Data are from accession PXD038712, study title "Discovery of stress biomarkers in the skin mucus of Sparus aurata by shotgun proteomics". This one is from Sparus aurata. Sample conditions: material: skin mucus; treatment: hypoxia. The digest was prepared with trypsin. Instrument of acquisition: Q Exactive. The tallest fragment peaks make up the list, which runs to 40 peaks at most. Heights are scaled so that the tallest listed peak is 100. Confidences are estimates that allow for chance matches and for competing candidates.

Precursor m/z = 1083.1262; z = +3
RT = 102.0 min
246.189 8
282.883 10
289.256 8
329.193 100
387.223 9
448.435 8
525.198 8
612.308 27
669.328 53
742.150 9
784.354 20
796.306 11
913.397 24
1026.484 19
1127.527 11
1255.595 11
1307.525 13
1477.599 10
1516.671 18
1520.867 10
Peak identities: {"y3 +PGR": 329.193, "y6 +PGE": 612.308, "y7 +G": 669.328, "y8 +D": 784.354, "y9 +E": 913.397, "y10 +L": 1026.484, "y11 +T": 1127.527, "y12 +Q": 1255.595, "y14 +TC(+57.02)": 1516.671, "b7": 796.306}
Best match: VC(+57.02)GYNAMGDGYETDVVTC(+57.02)QTLEDGPGEPGR - 90%
PTMs: carbamidomethylation on C2 and carbamidomethylation on C18 | Theoretical neutral mass: 3246.3540 Da | Error: +0.9 ppm | Explained intensity: 76% | Bond coverage: 10 of 29 | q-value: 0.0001 | Source protein: Integrin beta (ITGB4, A0A671XA95) | Taxon: Sparus aurata | Order not shown by the fragments: V1-M7, G8-V16, T17-C18, P25-E27, P28-R30